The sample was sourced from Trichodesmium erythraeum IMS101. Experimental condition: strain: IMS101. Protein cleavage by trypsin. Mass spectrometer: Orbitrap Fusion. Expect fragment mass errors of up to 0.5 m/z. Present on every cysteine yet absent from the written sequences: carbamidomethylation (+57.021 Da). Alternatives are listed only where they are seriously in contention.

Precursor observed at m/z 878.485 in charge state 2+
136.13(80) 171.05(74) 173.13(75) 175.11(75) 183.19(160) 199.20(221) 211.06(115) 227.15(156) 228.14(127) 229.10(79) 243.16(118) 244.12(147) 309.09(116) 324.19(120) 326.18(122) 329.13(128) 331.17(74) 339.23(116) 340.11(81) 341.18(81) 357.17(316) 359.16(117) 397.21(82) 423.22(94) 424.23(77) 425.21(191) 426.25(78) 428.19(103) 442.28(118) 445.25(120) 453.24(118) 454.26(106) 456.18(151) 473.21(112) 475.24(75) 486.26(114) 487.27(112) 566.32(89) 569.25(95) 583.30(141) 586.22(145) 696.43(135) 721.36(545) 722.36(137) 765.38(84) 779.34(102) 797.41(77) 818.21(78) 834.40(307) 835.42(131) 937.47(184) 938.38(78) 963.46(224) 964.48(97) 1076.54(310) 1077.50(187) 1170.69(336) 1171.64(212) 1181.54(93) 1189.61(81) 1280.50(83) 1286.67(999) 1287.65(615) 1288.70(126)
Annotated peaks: 171.05 [b(2)] | 175.11 [y(1)] | 228.14 [b(3)] | 244.12 [y(2)-H2O] | 329.13 [a(4)] | 339.23 [b(4)-H2O] | 357.17 [b(4)] | 442.28 [a(5)] | 721.36 [y(6)] | 722.36 [y(6)+i] | 834.40 [y(7)] | 835.42 [y(7)+i] | 963.46 [y(8)] | 964.48 [y(8)+i] | 1076.54 [y(9)] | 1077.50 [y(9)+i] | 1189.61 [y(10)] | 1286.67 [y(11)] | 1287.65 [y(11)+i]
Likeliest peptide: LGGELPILELPTNFSR
Confidence in the match: very high
Monoisotopic mass: 1754.9567 Da | Matched intensity: 47% | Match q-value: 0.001 | Taxon: Trichodesmium erythraeum | Neutral mass: 1754.955 Da | Stretches of unproven order: L1-G2, P11-S15